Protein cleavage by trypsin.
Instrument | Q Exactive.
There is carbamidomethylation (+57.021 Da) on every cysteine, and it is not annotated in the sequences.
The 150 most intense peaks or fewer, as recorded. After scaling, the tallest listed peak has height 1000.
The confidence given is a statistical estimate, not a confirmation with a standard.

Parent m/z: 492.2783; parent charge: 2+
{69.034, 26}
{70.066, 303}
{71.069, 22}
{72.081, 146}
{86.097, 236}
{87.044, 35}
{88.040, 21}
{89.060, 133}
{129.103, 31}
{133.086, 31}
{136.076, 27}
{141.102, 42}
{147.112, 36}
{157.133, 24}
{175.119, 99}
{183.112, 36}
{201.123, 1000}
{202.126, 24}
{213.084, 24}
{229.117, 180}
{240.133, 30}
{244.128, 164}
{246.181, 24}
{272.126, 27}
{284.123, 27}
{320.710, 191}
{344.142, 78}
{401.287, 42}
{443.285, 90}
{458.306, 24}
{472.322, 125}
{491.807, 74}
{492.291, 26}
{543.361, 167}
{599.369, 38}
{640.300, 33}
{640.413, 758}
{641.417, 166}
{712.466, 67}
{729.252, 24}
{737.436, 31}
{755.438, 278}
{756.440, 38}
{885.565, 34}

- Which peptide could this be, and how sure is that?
  #1 DIDPAALLR: high

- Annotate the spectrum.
  175.119 is y1+, 401.287 is y3+, 472.322 is y4+, 543.361 is y5+, 640.413 is y6+, 320.710 is y6++, 755.438 is y7+, 229.117 is b2+, 344.142 is b3+, 737.436 is y7-H2O+, 88.040 is a1+, 201.123 is a2+, 213.084 is internal DP, 240.133 is internal PAA, 284.123 is internal DPA, 70.066 is P immonium, 86.097 is L/I immonium, 71.069 is P immonium isotope, 202.126 is a2+ isotope, 641.417 is y6+ isotope, 756.440 is y7+ isotope

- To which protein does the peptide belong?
  Two-component system response regulator (RAM_42805, A0A9R0P634), residues 106 to 114.